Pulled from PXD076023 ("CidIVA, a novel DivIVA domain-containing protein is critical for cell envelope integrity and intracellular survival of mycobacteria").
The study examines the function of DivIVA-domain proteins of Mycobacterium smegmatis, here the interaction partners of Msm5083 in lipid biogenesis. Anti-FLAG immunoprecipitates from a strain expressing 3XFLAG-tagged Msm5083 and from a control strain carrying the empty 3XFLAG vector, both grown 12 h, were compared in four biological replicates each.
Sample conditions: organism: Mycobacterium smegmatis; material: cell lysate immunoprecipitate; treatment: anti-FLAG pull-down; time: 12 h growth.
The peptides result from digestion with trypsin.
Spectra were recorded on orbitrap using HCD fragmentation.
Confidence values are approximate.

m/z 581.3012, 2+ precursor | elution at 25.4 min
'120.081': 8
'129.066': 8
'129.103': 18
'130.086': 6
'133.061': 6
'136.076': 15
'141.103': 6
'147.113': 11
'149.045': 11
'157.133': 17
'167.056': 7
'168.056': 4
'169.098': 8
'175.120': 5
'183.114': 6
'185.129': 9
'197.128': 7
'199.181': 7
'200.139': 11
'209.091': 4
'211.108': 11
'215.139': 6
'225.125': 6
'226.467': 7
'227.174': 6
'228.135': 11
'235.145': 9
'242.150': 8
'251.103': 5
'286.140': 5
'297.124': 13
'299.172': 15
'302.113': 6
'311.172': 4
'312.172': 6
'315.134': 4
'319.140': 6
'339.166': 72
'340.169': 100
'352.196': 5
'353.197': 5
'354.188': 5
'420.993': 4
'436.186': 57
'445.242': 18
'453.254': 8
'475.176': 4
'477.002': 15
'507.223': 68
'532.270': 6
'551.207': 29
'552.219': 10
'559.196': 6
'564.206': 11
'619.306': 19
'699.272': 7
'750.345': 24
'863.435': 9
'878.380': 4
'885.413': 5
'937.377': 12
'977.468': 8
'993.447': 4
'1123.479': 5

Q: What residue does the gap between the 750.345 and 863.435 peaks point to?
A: Delta = 113.090; match: leucine or isoleucine (L/I) (residue mass 113.084).

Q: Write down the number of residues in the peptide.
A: It contains 12 residues.

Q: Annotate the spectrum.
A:
- 147.113: y1 +K
- 445.242: y5
- 532.270: y6 +S
- 619.306: y7 +S
- 750.345: y8 +M
- 863.435: y9 +L
- 977.468: y10 +N
- 185.129: b2 +AL
- 299.172: b3 +N
- 129.103: y1-H2O
- 130.086: y1-NH3
- 157.133: a2

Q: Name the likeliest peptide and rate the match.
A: ALNLMSSPGSGK
Match confidence: almost certain
Other contenders: none found

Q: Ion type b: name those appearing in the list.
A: b2 and b3.

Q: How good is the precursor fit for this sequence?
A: The mass error is +1.6 ppm, as the calculated m/z is 581.3003.

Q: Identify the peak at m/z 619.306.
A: The peak at m/z 619.306 is assigned to y7, which represents the last 7 residues (SSPGSGK), charge 1+.